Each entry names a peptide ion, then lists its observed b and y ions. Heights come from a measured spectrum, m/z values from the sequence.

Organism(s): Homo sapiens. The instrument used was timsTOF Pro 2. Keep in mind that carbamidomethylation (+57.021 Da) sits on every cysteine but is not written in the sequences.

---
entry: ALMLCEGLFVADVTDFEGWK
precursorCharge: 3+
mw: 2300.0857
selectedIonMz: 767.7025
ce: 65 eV
x: [316.169, 390.214, 429.253, 519.256, 781.352, 882.399, 981.468, 1035.500, 1096.495, 1167.532, 1266.600]
relInt: [100, 89, 25, 76, 61, 45, 55, 82, 28, 61, 12]
annotation: ["b3", "y3", "b4", "y4", "y6", "y7", "y8", "b9", "y9", "y10", "y11"]

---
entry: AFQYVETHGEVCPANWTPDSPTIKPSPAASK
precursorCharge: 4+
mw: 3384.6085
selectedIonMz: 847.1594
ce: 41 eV
x: [147.113, 219.113, 234.145, 305.182, 347.171, 376.219, 473.272, 510.235, 657.357, 738.346, 785.452, 839.393, 999.583, 1044.468, 1096.636, 1183.668, 1395.748]
relInt: [51, 53, 100, 22, 45, 52, 43, 39, 55, 8, 42, 9, 33, 27, 39, 38, 40]
annotation: ["y1", "b2", "y2", "y3", "b3", "y4", "y5", "b4", "y7", "b6", "y8", "b7", "y10", "b18^2+", "y11", "y12", "y14"]

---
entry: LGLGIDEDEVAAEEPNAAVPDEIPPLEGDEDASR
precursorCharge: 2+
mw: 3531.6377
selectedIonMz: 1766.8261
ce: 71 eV
x: [171.113, 175.119, 333.188, 341.218, 448.215, 454.302, 569.329, 577.258, 692.285, 698.372, 749.306, 813.399, 878.349, 942.441, 991.433, 1041.510, 1088.485, 1112.547, 1183.584, 1185.538, 1298.622, 1312.627, 1427.665, 1441.669, 1542.692, 1639.745, 1652.765, 1723.802, 1738.813, 1794.839, 1809.850, 1880.887, 1893.908]
relInt: [17, 24, 16, 20, 29, 30, 7, 27, 11, 22, 41, 16, 11, 40, 19, 31, 26, 9, 17, 100, 12, 21, 9, 23, 13, 62, 14, 3, 16, 3, 22, 7, 26]
annotation: ["b2", "y1", "y3", "b4", "y4", "b5", "b6", "y5", "y6", "b7", "y7", "b8", "y8", "b9", "y9", "b10", "y10", "b11", "b12", "y11", "y12", "b13", "y13", "b14", "y14", "y15", "b16", "b17", "y16", "b18", "y17", "y18", "b19"]

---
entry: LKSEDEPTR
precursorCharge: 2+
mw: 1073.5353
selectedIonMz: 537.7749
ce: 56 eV
x: [276.167, 329.218, 373.219, 502.262, 617.289, 746.332, 799.383, 833.364, 900.431, 961.458]
relInt: [44, 13, 77, 100, 12, 27, 14, 61, 14, 17]
annotation: ["y2", "b3", "y3", "y4", "y5", "y6", "b7", "y7", "b8", "y8"]

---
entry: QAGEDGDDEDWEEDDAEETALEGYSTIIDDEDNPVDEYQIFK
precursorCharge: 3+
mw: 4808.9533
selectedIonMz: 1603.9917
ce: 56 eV
x: [147.113, 535.324, 558.215, 698.387, 827.430, 917.312, 920.418, 942.457, 1032.339, 1041.525, 1138.578, 1218.418, 1252.621, 1347.461, 1476.503, 1496.690, 1611.717, 1726.744, 1839.828, 1952.912]
relInt: [100, 25, 46, 17, 27, 19, 11, 15, 6, 22, 19, 7, 15, 7, 18, 5, 20, 27, 5, 17]
annotation: ["y1", "y4", "b6", "y5", "y6", "b9", "y15^2+", "y7", "b10", "y8", "y9", "b11", "y10", "b12", "b13", "y12", "y13", "y14", "y15", "y16"]

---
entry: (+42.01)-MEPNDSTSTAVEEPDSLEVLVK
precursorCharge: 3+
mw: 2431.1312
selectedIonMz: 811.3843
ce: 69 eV
x: [246.181, 303.101, 359.265, 400.154, 458.334, 500.290, 514.197, 587.376, 700.460, 714.385, 716.256, 787.492, 817.303, 902.519, 999.572, 1065.526, 1128.615, 1257.657, 1356.726, 1528.810, 1615.843]
relInt: [51, 32, 14, 45, 48, 57, 32, 42, 17, 29, 30, 100, 42, 49, 86, 22, 94, 39, 27, 6, 6]
annotation: ["y2", "b2", "y3", "b3", "y4", "y9^2+", "b4", "y5", "y6", "y13^2+", "b6", "y7", "b7", "y8", "y9", "y20^2+", "y10", "y11", "y12", "y14", "y15"]

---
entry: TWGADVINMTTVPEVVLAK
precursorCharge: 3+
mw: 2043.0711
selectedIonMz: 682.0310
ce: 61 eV
x: [288.134, 331.234, 345.156, 416.193, 430.302, 529.371, 531.220, 594.339, 630.288, 658.413, 743.372, 755.466, 854.535, 857.415, 955.582, 1056.630, 1187.670]
relInt: [84, 74, 28, 45, 61, 41, 72, 61, 100, 64, 85, 92, 15, 58, 53, 66, 46]
annotation: ["b2", "y3", "b3", "b4", "y4", "y5", "b5", "y11^2+", "b6", "y6", "b7", "y7", "y8", "b8", "y9", "y10", "y11"]

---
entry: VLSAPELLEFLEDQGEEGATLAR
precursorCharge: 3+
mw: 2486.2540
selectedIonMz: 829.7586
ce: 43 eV
x: [175.119, 213.160, 246.156, 359.240, 468.282, 588.346, 717.389, 903.453, 1031.512, 1146.539, 1275.581]
relInt: [69, 89, 100, 54, 63, 92, 49, 54, 52, 51, 62]
annotation: ["y1", "b2", "y2", "y3", "b5", "y6", "y7", "y9", "y10", "y11", "y12"]